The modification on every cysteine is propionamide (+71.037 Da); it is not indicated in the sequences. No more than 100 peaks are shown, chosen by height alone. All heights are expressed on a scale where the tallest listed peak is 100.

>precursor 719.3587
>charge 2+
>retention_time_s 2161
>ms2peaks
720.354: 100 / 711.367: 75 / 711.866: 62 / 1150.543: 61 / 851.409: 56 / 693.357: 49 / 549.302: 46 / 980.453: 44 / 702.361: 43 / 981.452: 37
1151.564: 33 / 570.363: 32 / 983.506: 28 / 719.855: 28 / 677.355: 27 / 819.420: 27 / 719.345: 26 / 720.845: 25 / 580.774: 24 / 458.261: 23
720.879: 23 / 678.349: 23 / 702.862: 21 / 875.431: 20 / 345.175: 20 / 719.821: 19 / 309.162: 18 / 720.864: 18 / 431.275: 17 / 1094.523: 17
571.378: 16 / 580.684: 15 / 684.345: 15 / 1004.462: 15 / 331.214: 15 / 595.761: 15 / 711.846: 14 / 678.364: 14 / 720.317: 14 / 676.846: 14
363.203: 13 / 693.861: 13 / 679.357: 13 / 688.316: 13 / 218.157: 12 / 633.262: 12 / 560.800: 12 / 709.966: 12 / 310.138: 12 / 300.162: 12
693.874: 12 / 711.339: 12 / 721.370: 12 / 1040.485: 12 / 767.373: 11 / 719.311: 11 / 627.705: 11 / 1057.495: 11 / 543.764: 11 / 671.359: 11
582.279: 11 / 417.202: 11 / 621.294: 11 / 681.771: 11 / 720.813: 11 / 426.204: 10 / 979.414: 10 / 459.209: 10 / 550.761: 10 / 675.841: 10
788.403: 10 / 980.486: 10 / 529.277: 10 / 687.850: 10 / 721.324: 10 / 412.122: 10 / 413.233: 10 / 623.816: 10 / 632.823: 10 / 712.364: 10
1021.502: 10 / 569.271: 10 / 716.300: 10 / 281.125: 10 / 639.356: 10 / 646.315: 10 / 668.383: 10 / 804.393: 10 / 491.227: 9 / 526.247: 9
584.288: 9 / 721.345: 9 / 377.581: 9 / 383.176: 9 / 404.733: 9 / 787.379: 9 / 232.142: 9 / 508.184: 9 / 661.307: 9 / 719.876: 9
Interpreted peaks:
- y3 +TSR, 363.203
- y5 +SV, 549.302
- y6 +Q, 677.355
- y7 +C, 851.409
- y7(2+), 426.204
- y8 +E, 980.453
- y10 +GL, 1150.543
- y12(2+) +SI, 675.841
- b4, 345.175
- b5 +L, 458.261
- y7-18(2+), 417.202
- y11-17(2+), 623.816
- b10-18, 1057.495
- y6 M+1, 678.364
- y8 M+1, 981.452
Match: SSIGLECQSVTSR
P(correct): 0.99
Chemical formula: C57H100N18O23S
Calculated mass: 1436.6929 Da
Taxon: Homo sapiens
Observed mass: 1436.703 Da
Order taken from the database: S2-I3, S9-V10, T11-R13

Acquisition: Origin (species): Homo sapiens. Recorded for this sample: material: cerebral cortex; clinical group: Alzheimer disease; extract: sarkosyl-insoluble fraction. Peptides were produced with trypsin as the protease. These spectra were measured on timsTOF Pro.